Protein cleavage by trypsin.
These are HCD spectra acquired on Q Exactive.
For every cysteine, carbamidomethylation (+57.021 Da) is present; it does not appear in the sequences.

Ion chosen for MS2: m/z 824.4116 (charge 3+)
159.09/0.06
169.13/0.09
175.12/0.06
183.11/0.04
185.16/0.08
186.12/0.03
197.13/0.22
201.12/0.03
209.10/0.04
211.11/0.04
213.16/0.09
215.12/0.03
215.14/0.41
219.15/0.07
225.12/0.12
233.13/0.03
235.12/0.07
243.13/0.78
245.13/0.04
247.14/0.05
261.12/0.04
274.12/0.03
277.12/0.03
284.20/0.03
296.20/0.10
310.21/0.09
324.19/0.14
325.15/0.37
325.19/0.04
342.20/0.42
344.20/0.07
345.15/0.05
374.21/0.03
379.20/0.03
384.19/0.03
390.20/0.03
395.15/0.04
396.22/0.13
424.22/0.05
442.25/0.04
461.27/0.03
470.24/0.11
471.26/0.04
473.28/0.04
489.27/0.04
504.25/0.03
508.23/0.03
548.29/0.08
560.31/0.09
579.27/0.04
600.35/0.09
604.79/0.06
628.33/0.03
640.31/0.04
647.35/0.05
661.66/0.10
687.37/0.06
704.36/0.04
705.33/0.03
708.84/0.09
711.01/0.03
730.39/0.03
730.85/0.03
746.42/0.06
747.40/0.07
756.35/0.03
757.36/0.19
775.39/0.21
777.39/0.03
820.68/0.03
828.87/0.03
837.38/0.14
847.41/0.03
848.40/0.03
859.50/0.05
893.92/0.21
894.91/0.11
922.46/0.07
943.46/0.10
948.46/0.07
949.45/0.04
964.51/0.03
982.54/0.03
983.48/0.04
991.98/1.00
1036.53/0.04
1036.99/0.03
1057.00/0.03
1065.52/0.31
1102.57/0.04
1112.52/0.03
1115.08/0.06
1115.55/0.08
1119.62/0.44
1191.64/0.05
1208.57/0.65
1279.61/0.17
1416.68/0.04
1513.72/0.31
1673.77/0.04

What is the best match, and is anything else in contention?
1) ELVFPVICPHAPYTCSPNTLR (99%)

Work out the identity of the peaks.
169.13 = internal PV-CO, 175.12 = y1, 185.16 = internal LV-CO, 186.12 = y3-H2O++, 197.13 = internal PV, 209.10 = internal HA, 213.16 = internal LV, 215.14 = a2, 219.15 = internal VF-CO, 225.12 = b2-H2O, 233.13 = internal PY-CO, 235.12 = internal PH, 243.13 = b2, 245.13 = internal FP, 247.14 = internal VF, 261.12 = internal PY, 274.12 = internal IC, 310.21 = internal PVI, 324.19 = b3-H2O, 342.20 = b3, 344.20 = y6++, 395.15 = internal CPH, 461.27 = a4, 470.24 = internal PVIC, 471.26 = b4-H2O, 489.27 = b4, 508.23 = internal ICPH, 600.35 = y5, 604.79 = y10++, 640.31 = y11++, 687.37 = y6, 704.36 = internal PVICPH, 708.84 = y12++, 757.36 = y13++, 828.87 = y14-NH3++, 837.38 = y14++, 847.41 = y7, 893.92 = y15++, 943.46 = y16++, 948.46 = y8, 983.48 = y17-NH3++, 991.98 = y17++, 1057.00 = y18-NH3++, 1065.52 = y18++, 1208.57 = y10, 1279.61 = y11, 1416.68 = y12, 1513.72 = y13, 1673.77 = y14